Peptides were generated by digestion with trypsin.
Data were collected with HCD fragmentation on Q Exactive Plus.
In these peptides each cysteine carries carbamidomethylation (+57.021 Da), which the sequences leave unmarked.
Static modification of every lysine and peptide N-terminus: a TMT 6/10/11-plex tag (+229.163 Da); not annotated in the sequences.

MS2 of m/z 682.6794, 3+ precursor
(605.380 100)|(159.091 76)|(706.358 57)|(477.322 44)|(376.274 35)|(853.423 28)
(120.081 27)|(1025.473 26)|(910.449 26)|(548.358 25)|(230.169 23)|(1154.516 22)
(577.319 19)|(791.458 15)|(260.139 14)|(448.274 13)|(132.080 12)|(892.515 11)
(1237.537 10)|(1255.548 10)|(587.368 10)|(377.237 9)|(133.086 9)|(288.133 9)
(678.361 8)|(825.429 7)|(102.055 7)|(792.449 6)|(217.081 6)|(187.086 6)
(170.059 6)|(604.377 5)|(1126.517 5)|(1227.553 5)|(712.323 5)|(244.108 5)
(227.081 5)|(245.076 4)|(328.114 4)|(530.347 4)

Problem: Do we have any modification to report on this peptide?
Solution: Yes - deamidation on N7.

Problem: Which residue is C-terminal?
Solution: Lysine (K)

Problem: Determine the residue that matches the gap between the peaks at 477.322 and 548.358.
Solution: Gap of 71.036 observed, consistent with residue mass 71.037 for alanine (A).

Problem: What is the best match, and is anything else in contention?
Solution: FAEEFGN[+0.9840]ETWGATK [near certain, 99%]

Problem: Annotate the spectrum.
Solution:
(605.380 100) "y4"|(159.091 76) "imm(W)"|(706.358 57) "b4"|(477.322 44) "y2"|(376.274 35) "y1"|(853.423 28) "b5"
(120.081 27) "imm(F)"|(1025.473 26) "b7"|(910.449 26) "b6"|(548.358 25) "y3"|(230.169 23) "tag ion"|(1154.516 22) "b8"
(577.319 19) "b3"|(791.458 15) "y5"|(260.139 14) "internal TW-CO"|(448.274 13) "b2"|(132.080 12) "?"|(892.515 11) "?"
(1237.537 10) "?"|(1255.548 10) "?"|(587.368 10) "y4-H2O"|(377.237 9) "b1"|(133.086 9) "?"|(288.133 9) "internal TW"
(678.361 8) "a4"|(825.429 7) "a5"|(102.055 7) "imm(E)"|(792.449 6) "?"|(217.081 6) "internal N[+0.9840]E-CO"|(187.086 6) "?"
(170.059 6) "?"|(604.377 5) "?"|(1126.517 5) "a8"|(1227.553 5) "?"|(712.323 5) "?"|(244.108 5) "internal WG"
(227.081 5) "?"|(245.076 4) "internal N[+0.9840]E"|(328.114 4) "?"|(530.347 4) "y3-H2O"

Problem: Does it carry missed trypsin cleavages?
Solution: No site was missed.